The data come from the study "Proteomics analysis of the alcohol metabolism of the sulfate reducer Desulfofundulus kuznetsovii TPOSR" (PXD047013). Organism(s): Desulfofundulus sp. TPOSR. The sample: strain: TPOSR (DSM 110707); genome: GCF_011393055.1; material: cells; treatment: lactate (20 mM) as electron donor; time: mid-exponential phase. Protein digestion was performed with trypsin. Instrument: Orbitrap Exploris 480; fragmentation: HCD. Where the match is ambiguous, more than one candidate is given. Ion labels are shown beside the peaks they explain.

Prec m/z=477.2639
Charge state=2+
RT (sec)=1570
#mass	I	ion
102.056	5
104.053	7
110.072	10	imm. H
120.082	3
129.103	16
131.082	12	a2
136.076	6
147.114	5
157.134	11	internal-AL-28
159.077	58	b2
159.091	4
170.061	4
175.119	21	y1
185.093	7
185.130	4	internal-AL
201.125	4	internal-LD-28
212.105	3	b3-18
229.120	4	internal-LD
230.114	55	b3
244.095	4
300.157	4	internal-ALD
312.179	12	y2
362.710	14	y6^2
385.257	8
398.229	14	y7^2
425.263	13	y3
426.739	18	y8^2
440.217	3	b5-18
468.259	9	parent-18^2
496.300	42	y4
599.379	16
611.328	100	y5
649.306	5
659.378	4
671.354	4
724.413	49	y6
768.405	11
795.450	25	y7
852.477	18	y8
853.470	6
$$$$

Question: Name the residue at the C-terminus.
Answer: Arginine [R].

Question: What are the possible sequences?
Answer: TGALDALHR (0.99)

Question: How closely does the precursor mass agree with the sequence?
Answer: The theoretical value, m/z 477.2618, yields a relative error of +4.4 ppm.

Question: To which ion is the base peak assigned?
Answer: What appears at m/z 611.328 is y5, namely the last 5 residues (DALHR), charge 1+.

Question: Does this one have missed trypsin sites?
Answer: No missed sites.

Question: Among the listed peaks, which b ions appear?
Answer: b2 and b3.